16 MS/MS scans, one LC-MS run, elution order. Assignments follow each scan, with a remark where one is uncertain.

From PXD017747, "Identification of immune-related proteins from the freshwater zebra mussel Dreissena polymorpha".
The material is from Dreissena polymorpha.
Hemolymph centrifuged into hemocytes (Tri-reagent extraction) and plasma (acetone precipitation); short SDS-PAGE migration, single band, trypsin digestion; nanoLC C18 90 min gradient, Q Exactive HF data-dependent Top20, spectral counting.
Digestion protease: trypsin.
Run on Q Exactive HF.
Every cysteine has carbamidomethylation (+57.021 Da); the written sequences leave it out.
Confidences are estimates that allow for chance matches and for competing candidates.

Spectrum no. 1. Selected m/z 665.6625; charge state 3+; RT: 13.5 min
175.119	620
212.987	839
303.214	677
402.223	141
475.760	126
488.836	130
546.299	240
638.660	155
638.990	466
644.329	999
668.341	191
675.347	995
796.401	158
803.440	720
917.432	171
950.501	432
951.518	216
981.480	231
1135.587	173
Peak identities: nothing assigned
Shortlist: no peptide assigned

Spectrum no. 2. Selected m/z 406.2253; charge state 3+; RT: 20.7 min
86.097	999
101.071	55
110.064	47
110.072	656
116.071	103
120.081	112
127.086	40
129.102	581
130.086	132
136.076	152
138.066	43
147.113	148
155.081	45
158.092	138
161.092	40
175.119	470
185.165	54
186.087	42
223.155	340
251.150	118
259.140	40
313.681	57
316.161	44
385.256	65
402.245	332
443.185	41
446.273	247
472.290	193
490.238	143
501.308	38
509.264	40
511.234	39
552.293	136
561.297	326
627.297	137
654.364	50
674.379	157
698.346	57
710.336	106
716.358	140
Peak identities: nothing assigned
Shortlist: unidentified

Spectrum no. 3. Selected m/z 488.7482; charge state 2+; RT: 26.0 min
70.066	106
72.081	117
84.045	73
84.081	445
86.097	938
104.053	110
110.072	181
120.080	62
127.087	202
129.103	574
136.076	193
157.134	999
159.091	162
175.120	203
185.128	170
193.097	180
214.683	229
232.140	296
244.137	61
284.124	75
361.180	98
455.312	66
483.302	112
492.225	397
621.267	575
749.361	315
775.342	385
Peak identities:
175.120,y1+
232.140,y2+
492.225,y4+
621.267,y5+
72.081,V immonium
84.045,E-H2O immonium
84.081,K-NH3 immonium
104.053,M immonium
Shortlist:
  KVQEEMGR, probability 0.80
  anything else, probability 0.20

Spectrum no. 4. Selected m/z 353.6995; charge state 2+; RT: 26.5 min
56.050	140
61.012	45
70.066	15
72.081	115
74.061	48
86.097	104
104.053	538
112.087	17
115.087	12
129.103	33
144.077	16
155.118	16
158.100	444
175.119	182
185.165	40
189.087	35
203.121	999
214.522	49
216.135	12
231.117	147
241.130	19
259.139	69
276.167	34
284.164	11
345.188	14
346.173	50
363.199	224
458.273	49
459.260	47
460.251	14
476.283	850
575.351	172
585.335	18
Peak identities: nothing assigned
Shortlist: unidentified

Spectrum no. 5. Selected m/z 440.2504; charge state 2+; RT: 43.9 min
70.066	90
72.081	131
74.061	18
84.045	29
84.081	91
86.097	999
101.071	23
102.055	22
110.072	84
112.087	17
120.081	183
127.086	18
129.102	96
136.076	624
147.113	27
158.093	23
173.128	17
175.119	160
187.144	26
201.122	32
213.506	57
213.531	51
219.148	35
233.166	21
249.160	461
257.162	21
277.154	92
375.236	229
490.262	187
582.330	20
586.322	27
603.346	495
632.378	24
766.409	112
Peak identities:
175.119,y1+
375.236,y3+
490.262,y4+
603.346,y5+
766.409,y6+
277.154,b2+
158.093,y1-NH3+
257.162,y2-NH3+
586.322,y5-NH3+
249.160,a2+
173.128,int(TV-CO)
201.122,int(TV)
72.081,V immonium
74.061,T immonium
86.097,L/I immonium
112.087,R-NH3 immonium
136.076,Y immonium
Shortlist:
  LYIDTVR, probability 0.85
  anything else, probability 0.15
Precursor mass error: +0.1 ppm

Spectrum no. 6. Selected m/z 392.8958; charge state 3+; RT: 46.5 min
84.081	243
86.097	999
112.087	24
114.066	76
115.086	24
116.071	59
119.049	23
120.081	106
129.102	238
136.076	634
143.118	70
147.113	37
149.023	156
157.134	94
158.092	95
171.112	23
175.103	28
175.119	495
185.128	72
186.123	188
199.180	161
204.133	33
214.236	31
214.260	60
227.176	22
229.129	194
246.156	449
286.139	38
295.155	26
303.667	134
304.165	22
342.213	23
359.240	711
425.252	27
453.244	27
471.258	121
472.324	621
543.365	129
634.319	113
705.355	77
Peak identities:
175.119,y1+
246.156,y2+
359.240,y3+
472.324,y4+
543.365,y5+
186.123,b2+
471.258,b5+
634.319,b6+
705.355,b7+
158.092,y1-NH3+
229.129,y2-NH3+
342.213,y3-NH3+
453.244,b5-H2O+
143.118,int(GL-CO)
157.134,int(AL-CO)
171.112,int(GL)
185.128,int(AL)
199.180,int(LI-CO)
227.176,int(LI)
286.139,int(GLD)
84.081,K-NH3 immonium
86.097,L/I immonium
112.087,R-NH3 immonium
136.076,Y immonium
Shortlist:
  GKGLDYALIAR, probability 0.98
Precursor mass error: -0.6 ppm

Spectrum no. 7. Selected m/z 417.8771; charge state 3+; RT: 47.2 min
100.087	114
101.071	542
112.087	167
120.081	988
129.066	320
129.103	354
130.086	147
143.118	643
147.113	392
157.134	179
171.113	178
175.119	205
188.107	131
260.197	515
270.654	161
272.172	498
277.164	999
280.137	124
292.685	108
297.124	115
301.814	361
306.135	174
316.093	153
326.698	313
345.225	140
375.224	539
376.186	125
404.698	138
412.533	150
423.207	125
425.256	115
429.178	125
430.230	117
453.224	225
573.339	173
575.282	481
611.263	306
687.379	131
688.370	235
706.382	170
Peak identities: nothing assigned
Shortlist: unknown

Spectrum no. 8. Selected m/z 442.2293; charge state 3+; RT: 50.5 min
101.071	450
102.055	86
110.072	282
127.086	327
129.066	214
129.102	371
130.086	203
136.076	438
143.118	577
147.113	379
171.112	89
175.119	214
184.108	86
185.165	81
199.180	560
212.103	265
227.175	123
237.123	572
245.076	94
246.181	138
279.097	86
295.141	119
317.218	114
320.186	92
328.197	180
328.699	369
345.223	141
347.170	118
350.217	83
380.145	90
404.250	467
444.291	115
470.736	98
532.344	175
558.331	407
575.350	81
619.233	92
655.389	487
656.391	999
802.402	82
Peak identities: nothing assigned
Shortlist: unidentified

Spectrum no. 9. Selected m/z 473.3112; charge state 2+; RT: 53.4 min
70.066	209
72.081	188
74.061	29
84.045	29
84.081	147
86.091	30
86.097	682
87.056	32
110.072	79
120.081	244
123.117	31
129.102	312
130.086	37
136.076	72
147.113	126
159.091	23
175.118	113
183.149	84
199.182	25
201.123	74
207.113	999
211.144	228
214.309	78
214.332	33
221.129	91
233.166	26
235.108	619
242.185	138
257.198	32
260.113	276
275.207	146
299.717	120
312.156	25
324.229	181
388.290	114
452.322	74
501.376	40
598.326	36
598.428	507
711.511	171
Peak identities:
147.113,y1+
275.207,y2+
388.290,y3+
501.376,y4+
598.428,y5+
299.717,y5++
711.511,y6+
235.108,b2+
129.102,y1-H2O+
130.086,y1-NH3+
257.198,y2-H2O+
207.113,a2+
183.149,int(LP-CO)
211.144,int(LP)
242.185,int(LK)
324.229,int(LPL)
452.322,int(PLLK)
70.066,P immonium
84.081,K-NH3 immonium
86.097,L/I immonium
120.081,F immonium
Shortlist:
  SFLPLLKK, probability 0.98
Precursor mass error: +2.1 ppm

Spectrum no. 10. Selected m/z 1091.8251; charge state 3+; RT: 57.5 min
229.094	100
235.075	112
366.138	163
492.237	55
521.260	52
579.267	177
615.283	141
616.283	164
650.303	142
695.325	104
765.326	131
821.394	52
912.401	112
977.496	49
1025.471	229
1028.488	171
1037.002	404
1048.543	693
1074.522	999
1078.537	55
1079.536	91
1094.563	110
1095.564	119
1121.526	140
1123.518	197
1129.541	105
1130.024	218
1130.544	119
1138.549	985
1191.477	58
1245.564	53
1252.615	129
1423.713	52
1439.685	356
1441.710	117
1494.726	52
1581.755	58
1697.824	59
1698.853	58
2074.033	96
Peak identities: nothing assigned
Shortlist: no confident match

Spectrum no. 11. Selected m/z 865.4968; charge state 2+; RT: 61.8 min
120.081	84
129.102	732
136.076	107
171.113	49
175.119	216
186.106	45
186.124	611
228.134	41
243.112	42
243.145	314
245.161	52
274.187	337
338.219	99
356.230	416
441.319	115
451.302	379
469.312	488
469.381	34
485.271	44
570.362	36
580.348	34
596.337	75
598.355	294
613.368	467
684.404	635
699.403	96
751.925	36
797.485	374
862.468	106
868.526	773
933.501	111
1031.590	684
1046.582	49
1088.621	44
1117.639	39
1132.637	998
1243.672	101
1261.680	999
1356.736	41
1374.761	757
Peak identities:
933.501,y8+
1046.582,y9+
1261.680,y11+
1374.761,y12+
243.145,b2+
356.230,b3+
469.312,b4+
684.404,b6+
797.485,b7+
129.102,y1-H2O+
1243.672,y11-H2O+
1356.736,y12-H2O+
338.219,b3-H2O+
451.302,b4-H2O+
441.319,a4+
228.134,int(NL)
120.081,F immonium
Shortlist:
  KNLLSQIEVGEFPKK, probability 0.85
  anything else, probability 0.15
Precursor mass error: +0.9 ppm

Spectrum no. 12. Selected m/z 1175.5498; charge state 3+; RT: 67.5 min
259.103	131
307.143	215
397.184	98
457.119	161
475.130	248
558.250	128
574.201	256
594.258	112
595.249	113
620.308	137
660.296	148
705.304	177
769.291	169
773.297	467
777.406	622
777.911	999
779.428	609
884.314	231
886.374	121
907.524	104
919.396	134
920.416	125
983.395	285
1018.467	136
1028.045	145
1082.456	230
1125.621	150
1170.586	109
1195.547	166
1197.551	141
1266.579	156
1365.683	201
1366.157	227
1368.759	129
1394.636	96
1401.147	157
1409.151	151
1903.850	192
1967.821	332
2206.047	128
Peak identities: nothing assigned
Shortlist: no peptide assigned

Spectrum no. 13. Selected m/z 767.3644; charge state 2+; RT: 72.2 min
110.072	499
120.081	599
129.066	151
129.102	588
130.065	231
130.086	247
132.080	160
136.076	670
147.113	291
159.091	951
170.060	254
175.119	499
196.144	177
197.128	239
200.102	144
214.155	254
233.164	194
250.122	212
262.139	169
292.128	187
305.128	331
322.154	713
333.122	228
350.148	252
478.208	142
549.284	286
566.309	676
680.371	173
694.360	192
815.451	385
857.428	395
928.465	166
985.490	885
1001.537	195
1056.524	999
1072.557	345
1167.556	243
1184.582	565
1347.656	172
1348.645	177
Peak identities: nothing assigned
Shortlist: no peptide assigned

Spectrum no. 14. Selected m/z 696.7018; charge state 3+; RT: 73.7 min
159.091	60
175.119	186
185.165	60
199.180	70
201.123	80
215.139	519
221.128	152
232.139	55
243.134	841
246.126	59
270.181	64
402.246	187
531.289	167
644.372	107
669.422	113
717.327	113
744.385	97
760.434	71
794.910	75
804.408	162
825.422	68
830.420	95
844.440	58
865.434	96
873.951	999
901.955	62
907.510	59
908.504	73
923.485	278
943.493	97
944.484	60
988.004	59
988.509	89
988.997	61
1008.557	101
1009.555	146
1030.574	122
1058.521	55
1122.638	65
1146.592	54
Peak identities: nothing assigned
Shortlist: none found

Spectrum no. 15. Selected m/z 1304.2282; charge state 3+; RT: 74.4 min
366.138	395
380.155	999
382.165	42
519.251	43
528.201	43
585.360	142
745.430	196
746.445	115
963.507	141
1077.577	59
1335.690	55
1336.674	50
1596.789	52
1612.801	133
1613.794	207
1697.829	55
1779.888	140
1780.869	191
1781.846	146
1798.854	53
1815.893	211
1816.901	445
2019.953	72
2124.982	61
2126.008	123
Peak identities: nothing assigned
Shortlist: unknown

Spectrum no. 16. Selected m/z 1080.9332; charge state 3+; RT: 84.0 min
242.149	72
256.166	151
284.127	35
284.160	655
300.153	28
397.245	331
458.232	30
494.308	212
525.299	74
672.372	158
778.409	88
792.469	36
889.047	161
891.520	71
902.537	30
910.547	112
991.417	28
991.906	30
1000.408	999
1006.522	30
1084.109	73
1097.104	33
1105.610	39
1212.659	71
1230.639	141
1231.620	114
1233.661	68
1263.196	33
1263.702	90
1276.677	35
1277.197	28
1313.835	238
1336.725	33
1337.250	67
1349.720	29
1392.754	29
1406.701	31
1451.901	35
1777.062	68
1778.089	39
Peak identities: nothing assigned
Shortlist: no reliable match